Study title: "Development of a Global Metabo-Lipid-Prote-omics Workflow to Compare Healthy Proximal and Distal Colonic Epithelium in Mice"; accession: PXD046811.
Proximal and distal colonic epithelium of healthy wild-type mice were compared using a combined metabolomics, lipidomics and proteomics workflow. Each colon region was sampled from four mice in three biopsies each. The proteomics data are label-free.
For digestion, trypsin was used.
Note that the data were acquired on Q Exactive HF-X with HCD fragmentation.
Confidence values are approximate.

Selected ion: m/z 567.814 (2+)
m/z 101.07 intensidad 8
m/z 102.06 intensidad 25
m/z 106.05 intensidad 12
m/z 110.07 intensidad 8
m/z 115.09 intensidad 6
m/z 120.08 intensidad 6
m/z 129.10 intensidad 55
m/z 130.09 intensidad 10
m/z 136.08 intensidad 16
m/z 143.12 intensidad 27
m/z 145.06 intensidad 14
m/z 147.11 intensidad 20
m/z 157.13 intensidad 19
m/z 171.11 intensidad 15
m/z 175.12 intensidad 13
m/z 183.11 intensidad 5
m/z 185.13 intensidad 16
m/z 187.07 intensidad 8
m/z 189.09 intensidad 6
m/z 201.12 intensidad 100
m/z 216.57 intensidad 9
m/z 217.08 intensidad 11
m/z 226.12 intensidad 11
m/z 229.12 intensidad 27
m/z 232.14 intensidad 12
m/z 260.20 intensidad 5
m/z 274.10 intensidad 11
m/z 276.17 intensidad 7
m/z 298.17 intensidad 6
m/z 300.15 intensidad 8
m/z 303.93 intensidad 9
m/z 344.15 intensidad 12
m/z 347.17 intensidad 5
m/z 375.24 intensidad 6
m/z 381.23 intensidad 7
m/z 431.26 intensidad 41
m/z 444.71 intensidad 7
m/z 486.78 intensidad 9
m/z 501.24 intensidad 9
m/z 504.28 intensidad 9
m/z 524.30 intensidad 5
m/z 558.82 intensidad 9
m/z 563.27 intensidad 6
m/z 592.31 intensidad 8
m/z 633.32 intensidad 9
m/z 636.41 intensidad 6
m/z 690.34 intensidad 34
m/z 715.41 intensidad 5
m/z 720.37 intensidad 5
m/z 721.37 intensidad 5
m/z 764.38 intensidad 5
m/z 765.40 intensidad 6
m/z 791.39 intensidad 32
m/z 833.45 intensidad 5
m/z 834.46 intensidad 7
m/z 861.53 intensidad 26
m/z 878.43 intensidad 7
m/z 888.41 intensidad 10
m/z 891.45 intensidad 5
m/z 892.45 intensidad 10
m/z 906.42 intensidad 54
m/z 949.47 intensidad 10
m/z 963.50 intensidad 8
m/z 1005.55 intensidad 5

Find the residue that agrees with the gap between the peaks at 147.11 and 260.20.
Measured gap 113.09 versus residue mass 113.08: a match to leucine or isoleucine (L/I).

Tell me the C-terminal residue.
The residue is lysine (K).

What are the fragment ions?
147.11 = y1 | 260.20 = y2 | 636.41 = y5 | 861.53 = y7 | 431.26 = y7(2+) | 524.30 = y9(2+) | 145.06 = b2 | 274.10 = b3 | 129.10 = y1-H2O | 130.09 = y1-NH3 | 486.78 = y8-H2O(2+) | 101.07 = imm(Q) | 102.06 = imm(E) | 120.08 = imm(F)

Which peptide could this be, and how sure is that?
SGEPQKFTLK
Estimated confidence: 99%

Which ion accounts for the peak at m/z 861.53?
The m/z 861.53 peak is y7, meaning the last 7 residues (PQKFTLK), charge 1+.